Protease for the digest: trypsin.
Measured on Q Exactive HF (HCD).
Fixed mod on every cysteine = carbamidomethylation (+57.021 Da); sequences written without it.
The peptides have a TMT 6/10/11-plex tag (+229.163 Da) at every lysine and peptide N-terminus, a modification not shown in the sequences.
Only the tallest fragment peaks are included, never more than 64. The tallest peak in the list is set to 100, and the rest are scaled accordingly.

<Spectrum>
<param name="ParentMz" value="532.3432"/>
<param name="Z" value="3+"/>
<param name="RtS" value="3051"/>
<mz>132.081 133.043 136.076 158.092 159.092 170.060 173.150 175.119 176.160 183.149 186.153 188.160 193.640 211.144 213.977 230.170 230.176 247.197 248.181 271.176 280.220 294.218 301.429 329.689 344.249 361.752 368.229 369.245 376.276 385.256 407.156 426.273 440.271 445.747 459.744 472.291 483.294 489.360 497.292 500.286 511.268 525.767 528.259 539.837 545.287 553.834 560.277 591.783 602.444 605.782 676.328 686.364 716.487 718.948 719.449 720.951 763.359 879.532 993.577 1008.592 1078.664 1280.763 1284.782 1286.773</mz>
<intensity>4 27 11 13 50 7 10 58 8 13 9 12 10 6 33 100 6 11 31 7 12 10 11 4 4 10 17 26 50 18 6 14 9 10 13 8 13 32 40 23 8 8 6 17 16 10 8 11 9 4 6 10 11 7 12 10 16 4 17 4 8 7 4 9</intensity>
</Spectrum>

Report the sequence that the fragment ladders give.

Since the precursor at m/z 532.3432 has charge 3+, its neutral mass is 1594.008 Da.

y series, reading in from the C-terminus, initial value water plus a proton (19.018):
y1 376.276: +357.258 = K(+229.16)
y2 489.360: +113.084 = L/I
y3 602.444: +113.084 = L/I
y4 716.487: +114.043 = N
y6 1008.592: +292.105 = a gap that could be E + Y
Step from the last y ion to MH+: 586.42 = K(+229.16) with the terminal +229.16

The b ladder begins at 1.007 (a proton) and is read from the N-terminus:
b ion 879.532: +878.525 = a gap that this step does not resolve
b ion 993.577: +114.045 = N
The last b ion falls 583.43 short of MH+ minus water, which corresponds to a gap that this step does not resolve

So far the sequence reads K<292.105>NLLK, with masses in place of the unread parts. L stands for leucine or isoleucine, which have the same mass.

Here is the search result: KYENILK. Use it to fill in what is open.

292.105 Da is YE, whose residues add up to 292.106.
Total: 1594.006 Da calculated, 1594.008 Da from the precursor.

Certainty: secure, 99%
Assigned peaks: [(376.276, "y1"), (489.360, "y2"), (602.444, "y3"), (716.487, "y4"), (1008.592, "y6"), (294.218, "b1^2"), (879.532, "b3"), (440.271, "b3^2"), (993.577, "b4"), (497.292, "b4^2"), (553.834, "b5^2"), (407.156, "int. YEN"), (136.076, "Imm-Y"), (230.170, "whole tag")]
Probable co-eluting peptide: RMWQSMCPLR [z=3] - y1 175.119, y3 385.256, y4 545.287, y5 676.328, y6 763.359